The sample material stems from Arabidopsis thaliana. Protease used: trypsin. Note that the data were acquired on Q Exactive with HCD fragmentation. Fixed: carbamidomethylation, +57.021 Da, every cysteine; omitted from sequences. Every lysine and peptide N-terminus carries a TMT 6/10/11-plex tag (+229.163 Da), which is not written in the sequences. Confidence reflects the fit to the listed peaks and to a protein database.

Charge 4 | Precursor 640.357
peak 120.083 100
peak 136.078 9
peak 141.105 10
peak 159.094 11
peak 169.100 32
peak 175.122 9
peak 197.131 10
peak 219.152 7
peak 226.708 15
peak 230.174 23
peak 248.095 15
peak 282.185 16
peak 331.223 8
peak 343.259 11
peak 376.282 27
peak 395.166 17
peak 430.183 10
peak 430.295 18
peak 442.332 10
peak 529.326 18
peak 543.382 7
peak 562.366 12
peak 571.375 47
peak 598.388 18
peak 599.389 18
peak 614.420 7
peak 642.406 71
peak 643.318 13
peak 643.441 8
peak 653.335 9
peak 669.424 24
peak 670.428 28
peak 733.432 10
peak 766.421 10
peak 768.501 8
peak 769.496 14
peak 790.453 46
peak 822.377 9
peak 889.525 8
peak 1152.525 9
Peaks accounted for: 175.12 is y1 +R | 331.22 is b1 +T | 430.30 is b2 +V | 598.39 is b4 +PA | 669.42 is b5 +A | 768.50 is b6 +V | 282.19 is int. PAI | 120.08 is immonium F | 230.17 is cleaved tag
Sequence: TVPAAVPAIVFLSGGQSEEEATR
Estimated probability: 0.90
Theoretical neutral mass: 2557.3591 Da; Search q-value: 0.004; Observed mass: 2557.399 Da; Order taken from the database: P3-A4, P7-T22